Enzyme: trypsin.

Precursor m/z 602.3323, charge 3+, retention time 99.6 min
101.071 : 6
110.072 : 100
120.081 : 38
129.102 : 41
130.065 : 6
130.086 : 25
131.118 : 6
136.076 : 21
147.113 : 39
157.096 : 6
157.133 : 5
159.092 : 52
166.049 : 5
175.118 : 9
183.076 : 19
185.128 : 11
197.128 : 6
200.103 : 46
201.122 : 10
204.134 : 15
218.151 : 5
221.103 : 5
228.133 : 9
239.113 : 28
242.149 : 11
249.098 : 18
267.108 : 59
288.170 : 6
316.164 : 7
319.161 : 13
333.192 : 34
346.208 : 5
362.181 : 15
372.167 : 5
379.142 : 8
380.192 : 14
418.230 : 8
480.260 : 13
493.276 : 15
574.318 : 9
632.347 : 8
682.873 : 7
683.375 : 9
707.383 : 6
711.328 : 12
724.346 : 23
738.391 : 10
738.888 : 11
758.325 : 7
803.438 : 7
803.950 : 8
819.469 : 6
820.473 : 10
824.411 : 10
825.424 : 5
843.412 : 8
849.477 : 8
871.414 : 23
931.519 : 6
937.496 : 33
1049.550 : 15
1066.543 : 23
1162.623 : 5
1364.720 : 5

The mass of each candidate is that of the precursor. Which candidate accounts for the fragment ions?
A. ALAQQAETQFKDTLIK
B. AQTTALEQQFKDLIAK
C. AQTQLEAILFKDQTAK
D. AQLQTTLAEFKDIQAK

It is D, AQLQTTLAEFKDIQAK.

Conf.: secure, 99%
Peak annotations: 101.071 = immonium Q | 120.081 = immonium F | 129.102 = y1-H2O | 130.086 = y1-NH3 | 147.113 = y1 | 183.076 = b2-NH3 | 200.103 = b2 | 201.122 = y2-NH3 | 218.151 = y2 | 346.208 = y3 | 574.318 = y5 | 632.347 = y11++ | 682.873 = y12++ | 683.375 = y12++ M+1 | 738.391 = y13-NH3++ | 738.888 = y13-NH3++ M+1 | 803.438 = y14++ | 849.477 = y7 | 1049.550 = y9 | 1162.623 = y10 | 1364.720 = y12